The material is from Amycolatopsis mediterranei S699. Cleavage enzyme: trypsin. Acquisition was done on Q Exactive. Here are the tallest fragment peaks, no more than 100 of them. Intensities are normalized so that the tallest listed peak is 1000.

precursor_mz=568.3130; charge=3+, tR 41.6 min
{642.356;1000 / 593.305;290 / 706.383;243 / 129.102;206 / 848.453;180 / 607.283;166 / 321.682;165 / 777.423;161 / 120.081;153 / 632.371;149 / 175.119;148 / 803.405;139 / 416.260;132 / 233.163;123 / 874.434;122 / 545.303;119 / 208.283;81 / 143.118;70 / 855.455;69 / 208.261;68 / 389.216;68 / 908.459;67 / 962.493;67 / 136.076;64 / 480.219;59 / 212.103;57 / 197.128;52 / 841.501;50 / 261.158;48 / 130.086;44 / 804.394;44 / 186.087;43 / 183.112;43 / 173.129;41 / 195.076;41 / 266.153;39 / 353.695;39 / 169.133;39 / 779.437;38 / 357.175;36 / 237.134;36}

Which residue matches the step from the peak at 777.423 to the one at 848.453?
The spacing of 71.030 matches alanine (A), whose residue mass is 71.037.

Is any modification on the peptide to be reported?
No modifications to list.

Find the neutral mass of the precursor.
Using (m/z − 1.00728) × 3, the mass is 1701.917 Da.

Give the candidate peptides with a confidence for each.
{"HVNELIAANVPEGLAR": "99%"}

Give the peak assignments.
y1 = 175.119, y4 = 416.260, y5 = 545.303, y6 = 642.356, y6^2+ = 321.682, y8 = 855.455, b2 = 237.134, b4 = 480.219, b5 = 593.305, b6 = 706.383, b6^2+ = 353.695, b7 = 777.423, b7^2+ = 389.216, b8 = 848.453, b9 = 962.493, internal VP-CO = 169.133, internal AN = 186.087, internal VP = 197.128, internal NEL = 357.175

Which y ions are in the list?
y1, y4, y5, y6 and y8.

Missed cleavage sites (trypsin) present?
None were missed.

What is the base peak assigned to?
At m/z 642.356 the ion is y6, which denotes the last 6 residues (PEGLAR), charge 1+.